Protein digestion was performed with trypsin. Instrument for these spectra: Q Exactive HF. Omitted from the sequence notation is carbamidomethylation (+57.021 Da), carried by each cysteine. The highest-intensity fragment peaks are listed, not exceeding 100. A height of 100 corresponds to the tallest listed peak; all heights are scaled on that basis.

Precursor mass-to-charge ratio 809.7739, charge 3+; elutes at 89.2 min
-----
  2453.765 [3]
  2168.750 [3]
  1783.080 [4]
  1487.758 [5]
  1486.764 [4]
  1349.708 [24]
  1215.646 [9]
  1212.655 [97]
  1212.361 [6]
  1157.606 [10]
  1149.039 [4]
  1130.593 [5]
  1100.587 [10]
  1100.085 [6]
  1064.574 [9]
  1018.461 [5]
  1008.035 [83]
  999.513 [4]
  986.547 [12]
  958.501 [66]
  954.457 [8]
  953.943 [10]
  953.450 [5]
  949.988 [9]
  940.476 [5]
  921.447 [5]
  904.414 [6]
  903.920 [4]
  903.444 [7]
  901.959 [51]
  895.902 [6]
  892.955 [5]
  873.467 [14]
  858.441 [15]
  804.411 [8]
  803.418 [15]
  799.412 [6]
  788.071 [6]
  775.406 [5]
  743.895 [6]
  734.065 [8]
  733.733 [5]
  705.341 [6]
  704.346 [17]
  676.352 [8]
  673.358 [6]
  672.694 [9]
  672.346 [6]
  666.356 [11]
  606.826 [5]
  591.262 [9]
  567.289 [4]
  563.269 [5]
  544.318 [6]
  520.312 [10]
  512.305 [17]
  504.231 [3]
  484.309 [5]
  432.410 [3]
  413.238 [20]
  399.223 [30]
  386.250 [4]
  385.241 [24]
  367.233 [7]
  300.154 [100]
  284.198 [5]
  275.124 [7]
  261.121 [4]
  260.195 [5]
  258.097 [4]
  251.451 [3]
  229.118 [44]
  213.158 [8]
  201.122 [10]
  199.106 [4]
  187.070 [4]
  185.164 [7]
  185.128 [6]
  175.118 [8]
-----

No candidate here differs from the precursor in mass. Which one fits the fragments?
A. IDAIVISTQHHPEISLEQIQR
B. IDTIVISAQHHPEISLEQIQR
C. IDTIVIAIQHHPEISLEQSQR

A, peptide IDAIVISTQHHPEISLEQIQR.

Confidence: high, 99%
Assignments: [(175.118, "y1 +R"), (544.318, "y4 +QIQ"), (673.358, "y5 +E"), (873.467, "y7 +SL"), (986.547, "y8 +I"), (1212.655, "y10 +PE"), (606.826, "y10²⁺"), (1349.708, "y11 +H"), (1486.764, "y12 +H"), (743.895, "y12²⁺"), (858.441, "y14²⁺ +TQ"), (901.959, "y15²⁺ +S"), (958.501, "y16²⁺ +I"), (1008.035, "y17²⁺ +V"), (1064.574, "y18²⁺ +I"), (1100.085, "y19²⁺ +A"), (733.733, "y19³⁺"), (1157.606, "y20²⁺ +D"), (229.118, "b2 +ID"), (300.154, "b3 +A"), (413.238, "b4 +I"), (512.305, "b5 +V"), (1215.646, "b11"), (666.356, "y11-H2O²⁺"), (799.412, "y13-NH3²⁺"), (892.955, "y15-H2O²⁺"), (949.988, "y16-NH3²⁺"), (999.513, "y17-NH3²⁺"), (201.122, "a2"), (385.241, "a4"), (484.309, "a5"), (185.128, "int AI"), (185.164, "int IV-CO"), (187.070, "int DA"), (213.158, "int IV"), (275.124, "int HH"), (284.198, "int AIV"), (399.223, "int DAIV"), (504.231, "int TQHH"), (734.065, "y19³⁺ M+1"), (1100.587, "y19²⁺ M+1"), (1487.758, "y12 M+1")]